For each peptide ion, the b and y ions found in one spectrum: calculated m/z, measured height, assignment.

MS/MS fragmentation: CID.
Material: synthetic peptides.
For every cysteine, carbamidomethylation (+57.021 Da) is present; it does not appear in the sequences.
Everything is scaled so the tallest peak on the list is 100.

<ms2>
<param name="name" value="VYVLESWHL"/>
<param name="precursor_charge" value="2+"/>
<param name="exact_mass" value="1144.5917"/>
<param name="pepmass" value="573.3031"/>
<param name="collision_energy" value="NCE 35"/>
<productMz>263.139 269.161 336.161 362.207 442.237 455.240 475.292 507.756 523.769 542.272 604.334 671.315 691.366 784.399 877.445 883.467 1014.504 1046.531</productMz>
<relInt>12.0 0.7 0.3 7.9 11.0 2.3 3.7 100.0 3.0 10.8 2.6 9.9 0.9 13.0 0.2 18.3 0.7 1.1</relInt>
<ion>"b2" "y2" "y5^2+" "b3" "y7^2+" "y3" "b4" "b8^2+" "y8^2+" "y4" "b5" "y5" "b6" "y6" "b7" "y7" "b8" "y8"</ion>
</ms2>

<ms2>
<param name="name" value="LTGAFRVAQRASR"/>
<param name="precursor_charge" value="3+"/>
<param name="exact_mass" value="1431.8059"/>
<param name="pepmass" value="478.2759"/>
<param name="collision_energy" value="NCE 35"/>
<productMz>167.098 175.119 215.139 245.148 262.151 272.160 333.188 343.198 344.696 373.221 394.230 408.740 472.281 489.289 490.266 545.815 550.820 581.334 586.338 609.844 617.348 629.854 646.367 660.368 688.385 745.436 787.453 816.473 943.554 944.531 1100.632</productMz>
<relInt>0.1 8.9 12.1 1.9 2.4 2.1 11.2 2.4 4.0 1.2 13.8 1.8 100.0 0.9 0.4 6.4 15.2 6.1 5.8 68.1 4.7 22.6 4.3 89.3 0.6 2.0 1.2 1.4 0.2 1.4 0.1</relInt>
<ion>"y3^2+" "y1" "b2" "y4^2+" "y2" "b3" "y3" "b4" "y6^2+" "b7^2+" "y7^2+" "b8^2+" "y8^2+" "y4" "b5" "y9^2+" "b10^2+" "y10^2+" "b11^2+" "y11^2+" "y5" "b12^2+" "b6" "y12^2+" "y6" "b7" "y7" "b8" "y8" "b9" "b10"</ion>
</ms2>

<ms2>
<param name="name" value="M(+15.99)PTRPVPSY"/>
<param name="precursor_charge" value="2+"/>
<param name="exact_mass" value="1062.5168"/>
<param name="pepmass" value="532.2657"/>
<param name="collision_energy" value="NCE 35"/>
<productMz>182.081 245.095 251.626 269.113 300.152 346.143 349.686 359.698 366.166 398.213 410.222 441.729 458.748 465.234 502.244 562.287 599.297 698.365 718.388 795.418 819.436 882.450 916.489</productMz>
<relInt>4.9 8.4 0.3 4.8 0.8 0.9 3.7 0.1 91.1 11.1 1.1 19.2 1.1 0.6 8.6 4.7 0.7 100.0 4.1 0.4 6.7 6.8 2.3</relInt>
<ion>"y1" "b2" "b4^2+" "y2" "b5^2+" "b3" "b6^2+" "y6^2+" "y3" "b7^2+" "y7^2+" "b8^2+" "y8^2+" "y4" "b4" "y5" "b5" "b6" "y6" "b7" "y7" "b8" "y8"</ion>
</ms2>

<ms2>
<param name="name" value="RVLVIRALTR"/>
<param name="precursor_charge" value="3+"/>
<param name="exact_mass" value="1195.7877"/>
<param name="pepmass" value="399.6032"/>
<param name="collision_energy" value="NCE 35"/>
<productMz>128.592 175.119 185.134 230.648 234.668 256.177 276.167 291.210 308.698 365.240 369.261 389.251 404.779 414.774 460.288 461.321 468.329 471.316 511.845 520.851 581.413 616.389 729.473 737.514 1040.694</productMz>
<relInt>0.1 31.7 5.4 1.1 0.2 3.6 14.2 1.1 6.5 8.6 93.2 23.2 4.0 10.3 80.7 46.0 78.2 69.3 70.1 100.0 19.0 0.5 0.7 0.3 0.1</relInt>
<ion>"b2^2+" "y1" "b3^2+" "y4^2+" "b4^2+" "b2" "y2" "b5^2+" "y5^2+" "y6^2+" "b3" "y3" "b7^2+" "y7^2+" "y4" "b8^2+" "b4" "y8^2+" "b9^2+" "y9^2+" "b5" "y5" "y6" "b6" "y9"</ion>
</ms2>

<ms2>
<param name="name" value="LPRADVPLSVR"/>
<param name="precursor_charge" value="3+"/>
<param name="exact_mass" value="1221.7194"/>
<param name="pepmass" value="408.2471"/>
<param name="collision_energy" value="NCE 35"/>
<productMz>175.119 181.113 184.126 211.144 219.645 274.187 277.158 286.182 326.692 335.716 361.219 367.245 375.219 393.229 428.748 431.761 438.282 474.303 475.277 506.799 524.811 553.309 555.325 571.356 652.378 670.425 749.430 856.489 862.515</productMz>
<relInt>0.4 0.1 0.3 2.1 0.1 1.2 6.5 100.0 12.5 1.2 19.3 0.1 21.4 0.1 0.1 10.7 0.1 13.2 4.4 0.6 0.2 3.9 4.2 23.7 42.0 0.4 0.5 0.1 0.1</relInt>
<ion>"y1" "y3^2+" "b3^2+" "b2" "b4^2+" "y2" "b5^2+" "y5^2+" "b6^2+" "y6^2+" "y3" "b3" "b7^2+" "y7^2+" "y8^2+" "b8^2+" "b4" "y4" "b9^2+" "y9^2+" "b10^2+" "b5" "y10^2+" "y5" "b6" "y6" "b7" "y8" "b8"</ion>
</ms2>

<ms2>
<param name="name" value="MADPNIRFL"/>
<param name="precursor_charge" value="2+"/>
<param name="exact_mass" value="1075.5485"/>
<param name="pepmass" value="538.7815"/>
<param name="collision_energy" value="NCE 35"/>
<productMz>203.085 279.170 318.112 331.703 380.229 399.700 415.165 435.271 437.743 473.234 473.261 529.208 548.355 642.292 662.398 759.451 798.393 874.478 945.461 945.515</productMz>
<relInt>20.9 5.6 44.5 1.7 27.9 2.2 2.5 24.7 48.1 43.1 43.1 13.7 4.6 14.2 6.6 100.0 8.3 60.8 15.2 15.2</relInt>
<ion>"b2" "y2" "b3" "y5^2+" "y6^2+" "b7^2+" "b4" "y3" "y7^2+" "b8^2+" "y8^2+" "b5" "y4" "b6" "y5" "y6" "b7" "y7" "b8" "y8"</ion>
</ms2>

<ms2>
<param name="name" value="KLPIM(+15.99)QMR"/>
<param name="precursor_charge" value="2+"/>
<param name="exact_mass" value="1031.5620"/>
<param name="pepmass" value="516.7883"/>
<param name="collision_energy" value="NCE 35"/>
<productMz>175.119 242.186 291.130 300.183 306.159 339.239 347.672 364.212 396.199 434.218 452.323 452.741 581.253 599.359 694.337 727.417 791.390 858.458 904.474</productMz>
<relInt>3.3 11.5 0.2 0.3 0.8 0.7 1.2 8.5 70.0 3.4 27.6 27.6 7.8 0.7 3.8 16.5 100.0 2.1 16.7</relInt>
<ion>"y1" "b2" "y4^2+" "b5^2+" "y2" "b3" "y5^2+" "b6^2+" "y6^2+" "y3" "b4" "y7^2+" "y4" "b5" "y5" "b6" "y6" "b7" "y7"</ion>
</ms2>

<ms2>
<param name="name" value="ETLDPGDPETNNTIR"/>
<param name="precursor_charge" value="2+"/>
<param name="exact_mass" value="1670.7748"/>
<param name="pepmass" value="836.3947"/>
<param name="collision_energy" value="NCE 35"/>
<productMz>288.203 344.182 389.251 424.217 459.209 472.743 503.294 530.257 556.261 558.768 607.294 613.283 617.337 664.807 718.384 721.350 728.310 825.362 847.427 944.480 954.405 1055.453 1059.506 1116.528 1169.496 1213.581 1283.539 1328.608 1384.586 1441.692 1497.670</productMz>
<relInt>0.5 0.8 1.4 0.2 14.3 1.3 3.3 0.2 0.9 0.1 100.0 1.3 3.4 25.0 7.6 8.7 29.5 0.2 0.9 97.0 2.4 1.7 4.9 3.6 1.7 70.0 1.1 8.7 0.5 0.7 1.5</relInt>
<ion>"y2" "b3" "y3" "y7^2+" "b4" "y8^2+" "y4" "y9^2+" "b5" "y10^2+" "y11^2+" "b6" "y5" "y12^2+" "y6" "y13^2+" "b7" "b8" "y7" "y8" "b9" "b10" "y9" "y10" "b11" "y11" "b12" "y12" "b13" "y13" "b14"</ion>
</ms2>

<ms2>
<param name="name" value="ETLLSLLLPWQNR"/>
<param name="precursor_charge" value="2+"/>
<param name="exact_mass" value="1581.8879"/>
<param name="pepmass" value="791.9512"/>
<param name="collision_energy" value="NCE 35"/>
<productMz>231.098 289.162 344.182 407.222 417.220 457.266 520.306 544.298 603.300 620.364 657.382 676.906 700.353 727.430 770.466 813.437 883.550 926.521 980.603 1039.605 1126.637 1166.682 1239.721 1294.741 1352.805 1408.783 1453.853</productMz>
<relInt>0.1 1.2 1.4 2.5 1.4 1.8 5.9 3.0 3.1 5.3 21.6 1.5 100.0 9.4 29.2 29.2 39.0 11.5 1.0 3.3 5.2 1.5 1.6 1.1 0.1 1.5 0.7</relInt>
<ion>"b2" "y2" "b3" "y6^2+" "y3" "b4" "y8^2+" "b5" "y4" "y10^2+" "b6" "y11^2+" "y5" "y12^2+" "b7" "y6" "b8" "y7" "b9" "y8" "y9" "b10" "y10" "b11" "y11" "b12" "y12"</ion>
</ms2>

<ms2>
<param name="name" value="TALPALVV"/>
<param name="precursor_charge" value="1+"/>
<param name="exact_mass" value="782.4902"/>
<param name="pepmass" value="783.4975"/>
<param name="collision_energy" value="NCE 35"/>
<productMz>286.176 383.229 454.266 498.329 567.350 611.413 666.419 682.450</productMz>
<relInt>0.9 1.9 6.9 44.8 38.2 12.4 100.0 0.1</relInt>
<ion>"b3" "b4" "b5" "y5" "b6" "y6" "b7" "y7"</ion>
</ms2>

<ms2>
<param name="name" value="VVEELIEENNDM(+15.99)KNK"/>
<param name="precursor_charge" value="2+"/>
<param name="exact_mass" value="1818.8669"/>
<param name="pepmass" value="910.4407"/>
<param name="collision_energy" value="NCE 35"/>
<productMz>261.156 328.187 389.251 440.203 457.229 504.724 536.286 569.246 570.313 651.313 682.330 683.397 746.851 765.356 780.367 811.372 812.440 837.388 860.907 879.399 941.483 1008.441 1055.526 1137.484 1169.568 1250.568 1284.595 1363.652 1431.631 1492.695 1559.726 1621.737 1673.769</productMz>
<relInt>2.9 6.9 6.1 1.9 28.6 0.4 39.2 5.0 41.2 10.6 8.7 31.3 24.9 18.6 1.8 46.7 26.6 1.2 18.0 66.1 15.6 59.8 16.1 100.0 12.1 66.1 22.0 16.5 5.8 7.0 4.8 6.4 7.0</relInt>
<ion>"y2" "b3" "y3" "y7^2+" "b4" "y8^2+" "y4" "y9^2+" "b5" "y5" "y11^2+" "b6" "y12^2+" "y6" "b13^2+" "y13^2+" "b7" "b14^2+" "y14^2+" "y7" "b8" "y8" "b9" "y9" "b10" "y10" "b11" "y11" "b12" "y12" "b13" "y13" "b14"</ion>
</ms2>